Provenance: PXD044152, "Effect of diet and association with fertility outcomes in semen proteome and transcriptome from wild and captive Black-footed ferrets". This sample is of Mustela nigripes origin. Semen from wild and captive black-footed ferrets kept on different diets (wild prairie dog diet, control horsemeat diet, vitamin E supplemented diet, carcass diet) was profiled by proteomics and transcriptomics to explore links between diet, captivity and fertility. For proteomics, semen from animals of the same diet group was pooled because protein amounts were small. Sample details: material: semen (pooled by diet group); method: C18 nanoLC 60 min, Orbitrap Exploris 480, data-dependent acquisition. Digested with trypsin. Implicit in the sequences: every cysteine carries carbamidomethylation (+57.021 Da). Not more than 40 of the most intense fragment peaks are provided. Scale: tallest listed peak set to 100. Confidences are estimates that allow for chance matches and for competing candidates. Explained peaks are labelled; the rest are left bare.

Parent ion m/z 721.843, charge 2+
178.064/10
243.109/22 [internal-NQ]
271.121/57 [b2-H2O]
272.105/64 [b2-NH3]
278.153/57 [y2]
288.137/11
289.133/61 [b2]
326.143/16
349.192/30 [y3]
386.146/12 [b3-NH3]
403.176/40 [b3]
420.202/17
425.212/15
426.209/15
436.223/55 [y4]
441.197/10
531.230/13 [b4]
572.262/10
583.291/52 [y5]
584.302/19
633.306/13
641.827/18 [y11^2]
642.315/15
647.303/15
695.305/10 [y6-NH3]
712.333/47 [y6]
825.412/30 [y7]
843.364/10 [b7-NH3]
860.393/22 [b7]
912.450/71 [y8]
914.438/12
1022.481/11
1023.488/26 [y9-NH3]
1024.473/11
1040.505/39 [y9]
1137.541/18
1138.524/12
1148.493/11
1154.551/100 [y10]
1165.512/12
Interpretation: CKNQSLEFSAMK
Posterior probability: 99%
Modified residues: only the fixed ones | Theoretical neutral mass: 1441.6694 Da | Explained intensity: 77% | Bonds covered: 10 of 11 | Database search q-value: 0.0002 | Protein match: A-kinase anchor protein 4 (AKAP4, A0A8U0MUB6) | Residues whose order the peaks leave open: M11-K12